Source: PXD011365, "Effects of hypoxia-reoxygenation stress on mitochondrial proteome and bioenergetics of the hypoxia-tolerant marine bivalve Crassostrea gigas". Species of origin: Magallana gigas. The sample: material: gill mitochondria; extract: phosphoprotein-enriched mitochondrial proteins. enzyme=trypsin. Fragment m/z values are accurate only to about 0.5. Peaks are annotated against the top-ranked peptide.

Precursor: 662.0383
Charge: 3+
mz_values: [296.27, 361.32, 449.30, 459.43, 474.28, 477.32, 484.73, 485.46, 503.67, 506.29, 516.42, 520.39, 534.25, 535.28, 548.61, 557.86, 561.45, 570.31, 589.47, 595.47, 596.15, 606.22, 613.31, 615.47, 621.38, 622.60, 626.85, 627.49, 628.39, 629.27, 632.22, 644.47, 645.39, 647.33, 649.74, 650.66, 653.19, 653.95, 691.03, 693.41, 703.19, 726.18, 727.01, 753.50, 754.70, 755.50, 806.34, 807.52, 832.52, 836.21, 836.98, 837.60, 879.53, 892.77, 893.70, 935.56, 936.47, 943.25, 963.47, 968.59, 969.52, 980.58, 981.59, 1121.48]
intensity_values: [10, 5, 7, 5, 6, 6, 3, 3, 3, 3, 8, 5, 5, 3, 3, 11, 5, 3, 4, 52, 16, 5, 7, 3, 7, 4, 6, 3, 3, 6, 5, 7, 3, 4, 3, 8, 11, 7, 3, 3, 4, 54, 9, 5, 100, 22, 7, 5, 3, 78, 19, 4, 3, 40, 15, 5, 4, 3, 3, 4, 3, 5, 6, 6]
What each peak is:
754.70	y14^2
836.21	y15^2
726.18	y13^2
595.47	y16^3
892.77	y16^2
296.27	b3-18
516.42	b5-18
613.31	b6-18
626.85	y11^2
477.32	b4
534.25	b5
520.39	y9^2
968.59	y8
943.25	y17^2
969.52	y8 isotope
535.28	b5 isotope
Candidates, best first:
- VTLYGPTNVAPIIYHVAR - 99%
Modified residues: none
Molecular formula: C93H146N24O24
Calculated mass: 1983.0942 Da
Mass error: -0.6 ppm
Matched intensity: 58%
Backbone bonds with an ion: 8 of 17
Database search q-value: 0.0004
Observed mass: 1983.093 Da